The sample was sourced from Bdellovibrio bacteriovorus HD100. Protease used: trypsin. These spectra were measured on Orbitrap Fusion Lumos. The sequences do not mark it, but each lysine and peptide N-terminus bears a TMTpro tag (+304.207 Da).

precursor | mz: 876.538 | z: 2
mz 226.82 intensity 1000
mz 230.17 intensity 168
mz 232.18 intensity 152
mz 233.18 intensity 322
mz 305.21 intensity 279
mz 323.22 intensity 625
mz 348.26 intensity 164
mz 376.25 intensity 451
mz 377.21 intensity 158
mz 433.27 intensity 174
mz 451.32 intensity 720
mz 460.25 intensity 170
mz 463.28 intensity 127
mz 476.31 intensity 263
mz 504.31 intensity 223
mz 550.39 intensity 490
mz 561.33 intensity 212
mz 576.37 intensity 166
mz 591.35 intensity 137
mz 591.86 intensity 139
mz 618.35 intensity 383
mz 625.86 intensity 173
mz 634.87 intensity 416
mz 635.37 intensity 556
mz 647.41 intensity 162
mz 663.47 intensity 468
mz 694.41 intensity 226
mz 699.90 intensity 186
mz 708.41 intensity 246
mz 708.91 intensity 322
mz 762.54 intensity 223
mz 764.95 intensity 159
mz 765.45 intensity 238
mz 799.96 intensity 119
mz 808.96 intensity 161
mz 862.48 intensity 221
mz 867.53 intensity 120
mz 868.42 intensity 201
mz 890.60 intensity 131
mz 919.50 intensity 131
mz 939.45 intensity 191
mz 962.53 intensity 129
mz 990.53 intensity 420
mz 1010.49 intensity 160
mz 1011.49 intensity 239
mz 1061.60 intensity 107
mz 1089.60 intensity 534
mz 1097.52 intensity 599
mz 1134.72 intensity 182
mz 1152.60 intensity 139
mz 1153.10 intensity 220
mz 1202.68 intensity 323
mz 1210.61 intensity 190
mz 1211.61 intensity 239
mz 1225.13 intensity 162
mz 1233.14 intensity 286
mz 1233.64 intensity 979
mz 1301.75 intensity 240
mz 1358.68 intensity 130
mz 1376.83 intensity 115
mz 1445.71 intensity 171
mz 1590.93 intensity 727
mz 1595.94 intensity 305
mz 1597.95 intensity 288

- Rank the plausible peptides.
  AGAGGPFGAVIVK
Match probability: 99%
Other possibilities: none found

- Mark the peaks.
  305.21 is whole tag | 348.26 is a1 | 376.25 is b1 | 433.27 is b2 | 451.32 is y1 | 476.31 is a3 | 504.31 is b3 | 550.39 is y2 | 561.33 is b4 | 618.35 is b5 | 663.47 is y3 | 762.54 is y4 | 862.48 is b7 | 867.53 is prec-H2O++ | 890.60 is y6 | 919.50 is b8 | 990.53 is b9 | 1061.60 is a10 | 1089.60 is b10 | 1134.72 is y8 | 1202.68 is b11 | 1301.75 is b12 | 1376.83 is y12

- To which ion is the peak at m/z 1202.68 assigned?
  The ion observed at m/z 1202.68 is b11. It represents the first 11 residues (AGAGGPFGAVI), charge 1+.

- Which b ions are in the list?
  b1, b2, b3, b4, b5, b7, b8, b9, b10, b11 and b12.